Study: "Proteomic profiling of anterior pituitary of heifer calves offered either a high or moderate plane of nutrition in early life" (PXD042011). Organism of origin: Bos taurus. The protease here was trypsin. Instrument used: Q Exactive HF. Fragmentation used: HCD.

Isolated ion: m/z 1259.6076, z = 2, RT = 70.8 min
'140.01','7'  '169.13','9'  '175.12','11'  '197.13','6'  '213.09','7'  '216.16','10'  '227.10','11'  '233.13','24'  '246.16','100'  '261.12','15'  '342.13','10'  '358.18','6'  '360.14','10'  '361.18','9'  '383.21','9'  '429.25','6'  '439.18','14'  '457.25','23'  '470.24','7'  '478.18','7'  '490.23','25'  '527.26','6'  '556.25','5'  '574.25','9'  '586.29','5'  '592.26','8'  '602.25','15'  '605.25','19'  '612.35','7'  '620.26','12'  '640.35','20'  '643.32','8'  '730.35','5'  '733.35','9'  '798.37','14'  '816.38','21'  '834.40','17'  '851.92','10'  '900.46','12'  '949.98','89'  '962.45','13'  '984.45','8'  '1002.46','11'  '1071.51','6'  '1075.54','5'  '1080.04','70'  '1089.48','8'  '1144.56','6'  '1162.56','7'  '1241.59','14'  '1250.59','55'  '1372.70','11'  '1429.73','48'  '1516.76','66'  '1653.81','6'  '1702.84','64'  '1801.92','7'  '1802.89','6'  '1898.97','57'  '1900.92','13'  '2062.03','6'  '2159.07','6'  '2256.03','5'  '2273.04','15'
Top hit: ETEPYPVWSGLPSLQTKDEDAR
Confidence in the match: 99%
Competing matches: nothing close
Elemental formula: C111H168N28O39; Calculated monoisotopic mass: 2517.2023 Da; Precursor mass error: -0.7 ppm; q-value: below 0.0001; Precursor neutral mass: 2517.201 Da; Order not shown by the fragments: E1-T2, L11-P12
Fragment ions:
ion	m/z
y1 +R	175.12
y2 +A	246.16
y3 +D	361.18
y4 +E	490.23
y5 +D	605.25
y6 +K	733.35
y7 +T	834.40
y8 +Q	962.45
y9 +L	1075.54
y10 +S	1162.56
y12 +LP	1372.70
y13 +G	1429.73
y14 +S	1516.76
y15 +W	1702.84
y15²⁺	851.92
y16 +V	1801.92
y17 +P	1898.97
y17²⁺	949.98
y18 +Y	2062.03
y19 +P	2159.07
y19²⁺	1080.04
y20²⁺ +E	1144.56
b3 +ETE	360.14
b5 +PY	620.26
b7 +PV	816.38
b8 +W	1002.46
b9 +S	1089.48
b2-H2O	213.09
b3-H2O	342.13
b4-H2O	439.18
b5-H2O	602.25
b7-H2O	798.37
b8-H2O	984.45
b11-H2O	1241.59
b20-NH3	2256.03
a5	592.26
parent-H2O²⁺	1250.59
internal PV-CO	169.13
internal PV	197.13
internal EP	227.10
internal PY-CO	233.13
internal PY	261.12
internal PYP	358.18
internal PVW	383.21
internal PYPV	457.25
internal PVWS	470.24
internal PVWSG	527.26
internal PVWSGL	640.35
internal PYPVW	643.32
internal PYPVWS	730.35